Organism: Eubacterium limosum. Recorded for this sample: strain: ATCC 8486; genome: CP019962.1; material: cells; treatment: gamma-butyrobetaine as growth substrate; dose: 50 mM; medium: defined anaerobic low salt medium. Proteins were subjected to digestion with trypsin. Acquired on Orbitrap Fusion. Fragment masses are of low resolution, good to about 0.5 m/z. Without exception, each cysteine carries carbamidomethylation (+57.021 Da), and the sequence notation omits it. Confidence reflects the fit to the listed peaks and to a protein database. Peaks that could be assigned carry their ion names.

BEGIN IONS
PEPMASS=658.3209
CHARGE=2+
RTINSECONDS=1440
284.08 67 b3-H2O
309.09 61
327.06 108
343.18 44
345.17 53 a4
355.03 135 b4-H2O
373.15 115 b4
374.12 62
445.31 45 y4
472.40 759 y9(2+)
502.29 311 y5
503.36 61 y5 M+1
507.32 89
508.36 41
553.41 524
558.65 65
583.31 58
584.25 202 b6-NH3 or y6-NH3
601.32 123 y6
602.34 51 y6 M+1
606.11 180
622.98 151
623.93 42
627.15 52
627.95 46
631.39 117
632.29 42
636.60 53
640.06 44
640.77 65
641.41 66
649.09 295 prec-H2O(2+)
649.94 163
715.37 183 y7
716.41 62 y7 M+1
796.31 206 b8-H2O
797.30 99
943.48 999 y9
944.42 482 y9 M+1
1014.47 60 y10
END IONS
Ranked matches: {"EN[Deamidated]GAPMNVGAVQK": "95%"}
Mods: deamidation on N2; Molecular formula: C54H90N16O20S; Monoisotopic mass: 1314.6238 Da; Precursor mass error: +2.6 ppm; Explained intensity: 66%; Backbone bonds with an ion: 6 of 12; Precursor neutral mass: 1314.627 Da; Order taken from the database: E1-G3, P5-M6, A10-K13